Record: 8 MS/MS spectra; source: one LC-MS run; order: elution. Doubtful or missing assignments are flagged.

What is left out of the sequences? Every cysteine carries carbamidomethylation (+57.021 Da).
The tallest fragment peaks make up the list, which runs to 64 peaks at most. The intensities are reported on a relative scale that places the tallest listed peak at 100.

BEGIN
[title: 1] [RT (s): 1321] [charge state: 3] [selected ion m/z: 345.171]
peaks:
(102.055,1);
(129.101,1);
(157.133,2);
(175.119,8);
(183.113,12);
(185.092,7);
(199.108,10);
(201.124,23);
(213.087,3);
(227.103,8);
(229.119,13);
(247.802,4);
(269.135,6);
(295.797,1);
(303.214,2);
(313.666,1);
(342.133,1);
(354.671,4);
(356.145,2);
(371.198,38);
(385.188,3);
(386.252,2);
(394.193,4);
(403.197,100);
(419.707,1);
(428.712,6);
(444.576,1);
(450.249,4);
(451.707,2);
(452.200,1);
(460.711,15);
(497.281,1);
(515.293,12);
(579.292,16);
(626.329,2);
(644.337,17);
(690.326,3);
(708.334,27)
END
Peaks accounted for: {"175.119": "y1+", "303.214": "y2+", "450.249": "y3+", "579.292": "y4+", "708.334": "y5+", "354.671": "y5++", "403.197": "y6++", "269.135": "y6+++", "460.711": "y7++", "229.119": "b2+", "386.252": "y3-CH4SO+", "515.293": "y4-CH4SO+", "644.337": "y5-CH4SO+", "690.326": "y5-H2O+", "371.198": "y6-CH4SO++", "394.193": "y6-H2O++", "428.712": "y7-CH4SO++", "451.707": "y7-H2O++", "452.200": "y7-NH3++", "201.124": "a2+", "185.092": "int DP-CO", "199.108": "int PE-CO", "213.087": "int DP", "227.103": "int PE", "356.145": "int PEE", "102.055": "immonium E"}
Candidates:
* LDPEEM[+15.9949]KR - 99%
Theoretical neutral mass: 1032.4910 Da; Organism: Homo sapiens

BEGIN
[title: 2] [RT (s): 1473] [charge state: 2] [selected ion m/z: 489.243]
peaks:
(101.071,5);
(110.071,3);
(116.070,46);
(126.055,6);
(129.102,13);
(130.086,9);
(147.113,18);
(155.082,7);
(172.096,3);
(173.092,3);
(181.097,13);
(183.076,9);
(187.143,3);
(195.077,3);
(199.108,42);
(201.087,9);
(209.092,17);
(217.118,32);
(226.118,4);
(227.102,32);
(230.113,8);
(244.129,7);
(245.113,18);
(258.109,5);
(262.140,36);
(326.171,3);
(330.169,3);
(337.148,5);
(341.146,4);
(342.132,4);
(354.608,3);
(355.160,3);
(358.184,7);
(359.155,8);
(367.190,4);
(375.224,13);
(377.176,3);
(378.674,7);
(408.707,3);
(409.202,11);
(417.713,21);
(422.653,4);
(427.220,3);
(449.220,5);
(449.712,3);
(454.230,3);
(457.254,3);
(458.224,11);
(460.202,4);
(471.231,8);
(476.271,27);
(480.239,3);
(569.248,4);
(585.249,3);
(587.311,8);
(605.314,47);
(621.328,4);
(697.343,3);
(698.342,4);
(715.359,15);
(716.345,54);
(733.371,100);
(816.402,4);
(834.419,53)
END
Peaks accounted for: {"147.113": "y1+", "262.140": "y2+", "375.224": "y3+", "476.271": "y4+", "605.314": "y5+", "733.371": "y6+", "367.190": "y6++", "834.419": "y7+", "417.713": "y7++", "245.113": "b2+", "716.345": "b6+", "129.102": "y1-H2O+", "130.086": "y1-NH3+", "244.129": "y2-H2O+", "715.359": "y6-H2O+", "358.184": "y6-H2O++", "816.402": "y7-H2O+", "408.707": "y7-H2O++", "409.202": "y7-NH3++", "227.102": "b2-H2O+", "355.160": "b3-H2O+", "585.249": "b5-H2O+", "698.342": "b6-H2O+", "116.070": "a1+", "217.118": "a2+", "480.239": "prec-H2O++", "230.113": "int TQ", "258.109": "int QE", "341.146": "int TQE-H2O", "359.155": "int TQE", "460.202": "int TQET", "101.071": "immonium Q"}
Candidates:
* [+42.0106]-TTQETIDK - 99%
Theoretical neutral mass: 976.4713 Da; Organism: Homo sapiens

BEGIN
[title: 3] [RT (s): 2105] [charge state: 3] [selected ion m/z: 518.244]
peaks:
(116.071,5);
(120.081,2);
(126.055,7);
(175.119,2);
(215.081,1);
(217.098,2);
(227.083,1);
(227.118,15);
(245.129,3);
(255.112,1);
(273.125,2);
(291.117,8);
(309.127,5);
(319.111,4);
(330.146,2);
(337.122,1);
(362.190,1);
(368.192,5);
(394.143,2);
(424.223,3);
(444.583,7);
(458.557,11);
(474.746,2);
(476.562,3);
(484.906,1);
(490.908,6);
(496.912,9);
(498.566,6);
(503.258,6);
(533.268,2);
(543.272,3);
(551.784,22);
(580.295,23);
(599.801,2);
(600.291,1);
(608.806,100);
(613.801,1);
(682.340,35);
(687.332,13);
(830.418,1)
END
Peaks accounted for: {"175.119": "y1+", "533.268": "y5+", "424.223": "y8++", "474.746": "y9++", "503.258": "y10++", "551.784": "y11++", "580.295": "y12++", "608.806": "y13++", "682.340": "y14++", "337.122": "b2+", "394.143": "b3+", "830.418": "y8-NH3+", "543.272": "y11-NH3++", "599.801": "y13-H2O++", "600.291": "y13-NH3++", "273.125": "b2-CH4SO+", "319.111": "b2-H2O+", "330.146": "b3-CH4SO+", "309.127": "a2+", "496.912": "prec-CH4SO+++", "120.081": "immonium F"}
Candidates:
* [+42.0106]-M[+15.9949]FGGPGTASRPSSSR - 99%
Theoretical neutral mass: 1551.7100 Da; Organism: Homo sapiens

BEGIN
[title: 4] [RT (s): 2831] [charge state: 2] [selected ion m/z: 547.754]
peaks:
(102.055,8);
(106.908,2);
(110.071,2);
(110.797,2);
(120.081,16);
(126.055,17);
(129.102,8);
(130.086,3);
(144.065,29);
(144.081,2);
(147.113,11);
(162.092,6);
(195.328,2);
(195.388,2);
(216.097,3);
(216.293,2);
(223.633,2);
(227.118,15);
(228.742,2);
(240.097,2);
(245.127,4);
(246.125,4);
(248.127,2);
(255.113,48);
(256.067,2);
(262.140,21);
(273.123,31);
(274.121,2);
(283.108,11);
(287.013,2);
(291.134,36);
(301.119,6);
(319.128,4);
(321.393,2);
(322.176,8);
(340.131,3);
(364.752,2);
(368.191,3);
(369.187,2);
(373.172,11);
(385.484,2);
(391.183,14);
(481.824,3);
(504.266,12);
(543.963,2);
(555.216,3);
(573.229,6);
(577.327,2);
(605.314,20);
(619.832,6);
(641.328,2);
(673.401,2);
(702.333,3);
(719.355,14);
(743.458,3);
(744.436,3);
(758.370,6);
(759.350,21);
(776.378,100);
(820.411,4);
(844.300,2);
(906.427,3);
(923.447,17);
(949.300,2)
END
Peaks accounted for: {"147.113": "y1+", "262.140": "y2+", "391.183": "y3+", "504.266": "y4+", "605.314": "y5+", "719.355": "y6+", "776.378": "y7+", "923.447": "y8+", "319.128": "b2+", "129.102": "y1-H2O+", "130.086": "y1-NH3+", "373.172": "y3-H2O+", "702.333": "y6-NH3+", "758.370": "y7-H2O+", "759.350": "y7-NH3+", "906.427": "y8-NH3+", "301.119": "b2-H2O+", "573.229": "b5-H2O+", "144.065": "a1+", "291.134": "a2+", "216.097": "int NT", "102.055": "immonium E", "120.081": "immonium F"}
Candidates:
* [+42.0106]-EFGNTLEDK - 99%
Theoretical neutral mass: 1093.4928 Da; Organism: Homo sapiens

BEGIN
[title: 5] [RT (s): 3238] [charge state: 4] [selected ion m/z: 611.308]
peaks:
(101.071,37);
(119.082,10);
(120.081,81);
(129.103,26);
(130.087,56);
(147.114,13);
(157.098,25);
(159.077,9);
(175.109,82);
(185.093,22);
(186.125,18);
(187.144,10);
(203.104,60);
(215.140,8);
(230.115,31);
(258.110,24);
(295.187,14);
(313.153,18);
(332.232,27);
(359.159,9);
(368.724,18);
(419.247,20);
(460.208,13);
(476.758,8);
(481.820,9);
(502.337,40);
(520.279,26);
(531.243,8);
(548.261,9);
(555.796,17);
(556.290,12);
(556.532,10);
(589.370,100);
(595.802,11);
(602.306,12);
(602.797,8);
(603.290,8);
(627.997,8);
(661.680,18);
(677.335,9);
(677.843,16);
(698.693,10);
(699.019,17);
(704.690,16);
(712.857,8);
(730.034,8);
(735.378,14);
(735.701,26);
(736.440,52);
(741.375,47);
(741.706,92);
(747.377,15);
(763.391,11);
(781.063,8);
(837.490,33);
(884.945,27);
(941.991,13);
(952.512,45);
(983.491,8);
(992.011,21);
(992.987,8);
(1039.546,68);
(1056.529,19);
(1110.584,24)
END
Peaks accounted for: {"147.114": "y1+", "332.232": "y3+", "502.337": "y5+", "589.370": "y6+", "295.187": "y6++", "736.440": "y7+", "368.724": "y7++", "837.490": "y8+", "419.247": "y8++", "952.512": "y9+", "476.758": "y9++", "1039.546": "y10+", "520.279": "y10++", "1110.584": "y11+", "555.796": "y11++", "677.335": "y13++", "712.857": "y14++", "763.391": "y15++", "884.945": "y17++", "627.997": "y18+++", "992.011": "y19++", "661.680": "y19+++", "1056.529": "y20++", "704.690": "y20+++", "747.377": "y21+++", "781.063": "y22+++", "203.104": "b2+", "460.208": "b4+", "602.797": "b11++", "129.103": "y1-H2O+", "130.087": "y1-NH3+", "983.491": "y19-NH3++", "185.093": "b2-H2O+", "313.153": "b3-H2O+", "175.109": "a2+", "159.077": "int AS", "186.125": "int GK", "187.144": "int TI-CO", "215.140": "int TI", "230.115": "int TQ", "258.110": "int QE", "359.159": "int TQE", "101.071": "immonium Q", "120.081": "immonium F"}
Candidates:
* TTQETIDKTAN[+0.9840]QASDTFSGIGKK - 65%
* TTQETIDKTANQ[+0.9840]ASDTFSGIGKK - 30%
Organism: Homo sapiens

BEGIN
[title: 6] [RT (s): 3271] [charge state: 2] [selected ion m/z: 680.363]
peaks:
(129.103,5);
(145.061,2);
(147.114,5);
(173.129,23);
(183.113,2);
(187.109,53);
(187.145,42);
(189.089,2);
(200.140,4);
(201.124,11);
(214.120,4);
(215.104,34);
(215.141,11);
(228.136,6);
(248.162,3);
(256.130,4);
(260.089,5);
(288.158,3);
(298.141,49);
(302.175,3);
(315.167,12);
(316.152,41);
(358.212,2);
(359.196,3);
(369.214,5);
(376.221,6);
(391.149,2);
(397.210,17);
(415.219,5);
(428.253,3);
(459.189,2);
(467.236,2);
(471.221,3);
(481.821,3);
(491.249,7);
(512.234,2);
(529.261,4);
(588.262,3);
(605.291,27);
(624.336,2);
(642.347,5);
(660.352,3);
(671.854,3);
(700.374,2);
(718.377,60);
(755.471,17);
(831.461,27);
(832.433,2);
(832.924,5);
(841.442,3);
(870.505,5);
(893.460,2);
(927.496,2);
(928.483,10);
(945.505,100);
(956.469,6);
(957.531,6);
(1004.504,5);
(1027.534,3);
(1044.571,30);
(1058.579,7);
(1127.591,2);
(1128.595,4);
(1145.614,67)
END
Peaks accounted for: {"147.114": "y1+", "248.162": "y2+", "376.221": "y3+", "491.249": "y4+", "605.291": "y5+", "718.377": "y6+", "831.461": "y7+", "945.505": "y8+", "1044.571": "y9+", "1145.614": "y10+", "215.104": "b2+", "316.152": "b3+", "415.219": "b4+", "529.261": "b5+", "642.347": "b6+", "129.103": "y1-H2O+", "358.212": "y3-H2O+", "359.196": "y3-NH3+", "588.262": "y5-NH3+", "927.496": "y8-H2O+", "928.483": "y8-NH3+", "1128.595": "y10-NH3+", "298.141": "b3-H2O+", "397.210": "b4-H2O+", "512.234": "b5-NH3+", "624.336": "b6-H2O+", "187.109": "a2+", "288.158": "a3+", "671.854": "prec-NH3++", "173.129": "int VT-CO", "183.113": "int VT-H2O", "200.140": "int NI-CO", "201.124": "int VT", "214.120": "int VN", "228.136": "int NI", "315.167": "int TVN", "428.253": "int TVNI", "459.189": "int NDQT", "471.221": "int LNDQ"}
Candidates:
* N[+0.9840]VTVNILNDQTK - 90%
Theoretical neutral mass: 1358.7042 Da; Organism: Homo sapiens

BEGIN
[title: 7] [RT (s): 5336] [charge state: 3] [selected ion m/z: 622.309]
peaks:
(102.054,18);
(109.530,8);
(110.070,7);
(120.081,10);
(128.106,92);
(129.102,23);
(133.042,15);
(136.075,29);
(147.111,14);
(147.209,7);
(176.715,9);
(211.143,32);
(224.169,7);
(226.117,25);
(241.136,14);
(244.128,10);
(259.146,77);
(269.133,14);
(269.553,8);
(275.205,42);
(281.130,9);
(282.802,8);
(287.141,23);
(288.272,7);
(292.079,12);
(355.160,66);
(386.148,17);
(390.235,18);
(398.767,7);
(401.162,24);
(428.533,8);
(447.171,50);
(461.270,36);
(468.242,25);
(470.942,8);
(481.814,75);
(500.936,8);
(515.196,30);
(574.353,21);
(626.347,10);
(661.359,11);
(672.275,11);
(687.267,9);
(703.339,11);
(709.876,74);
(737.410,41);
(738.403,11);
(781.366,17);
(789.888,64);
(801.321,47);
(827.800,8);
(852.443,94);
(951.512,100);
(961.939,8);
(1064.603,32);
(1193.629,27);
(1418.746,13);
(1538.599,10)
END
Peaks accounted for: {"147.111": "y1+", "275.205": "y2+", "390.235": "y3+", "461.270": "y4+", "574.353": "y5+", "737.410": "y6+", "852.443": "y7+", "951.512": "y8+", "1064.603": "y9+", "1193.629": "y10+", "661.359": "y11++", "1418.746": "y12+", "709.876": "y12++", "789.888": "y13++", "287.141": "b2+", "447.171": "b3+", "672.275": "b5+", "801.321": "b6+", "129.102": "y1-H2O+", "269.133": "b2-H2O+", "128.106": "a1+", "259.146": "a2+", "226.117": "int PQ", "244.128": "int DK", "292.079": "int MC", "355.160": "int PQE", "386.148": "int CPQ", "468.242": "int PQEI", "102.054": "immonium E", "133.042": "immonium C(cam)", "136.075": "immonium Y"}
Candidates:
* [+42.0106]-LMCPQEIVDYIADKK - 99%
Theoretical neutral mass: 1863.9111 Da; Organism: Homo sapiens

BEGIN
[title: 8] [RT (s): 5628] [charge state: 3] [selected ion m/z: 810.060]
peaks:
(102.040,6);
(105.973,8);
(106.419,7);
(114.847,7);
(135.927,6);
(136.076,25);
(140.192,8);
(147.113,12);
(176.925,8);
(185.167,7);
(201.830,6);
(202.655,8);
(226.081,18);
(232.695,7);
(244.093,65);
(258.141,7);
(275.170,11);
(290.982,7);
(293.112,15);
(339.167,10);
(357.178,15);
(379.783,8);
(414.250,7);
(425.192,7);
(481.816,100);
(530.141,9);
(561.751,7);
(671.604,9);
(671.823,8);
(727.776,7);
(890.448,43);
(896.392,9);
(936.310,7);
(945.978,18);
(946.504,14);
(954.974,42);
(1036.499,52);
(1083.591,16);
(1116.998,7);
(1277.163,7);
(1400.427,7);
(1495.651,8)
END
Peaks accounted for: {"147.113": "y1+", "275.170": "y2+", "946.504": "y9+", "1083.591": "y10+", "890.448": "y16++", "954.974": "y17++", "1036.499": "y18++", "244.093": "b2+", "357.178": "b3+", "258.141": "y2-NH3+", "945.978": "y17-H2O++", "226.081": "b2-H2O+", "339.167": "b3-H2O+", "293.112": "int YE", "136.076": "immonium Y"}
Candidates:
* ENLYEYGESFIHSVAVSEVQK - 90%
Theoretical neutral mass: 2427.1594 Da; Organism: Homo sapiens

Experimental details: Source organism: Homo sapiens. The sample was digested using trypsin. Fragmentation method: HCD.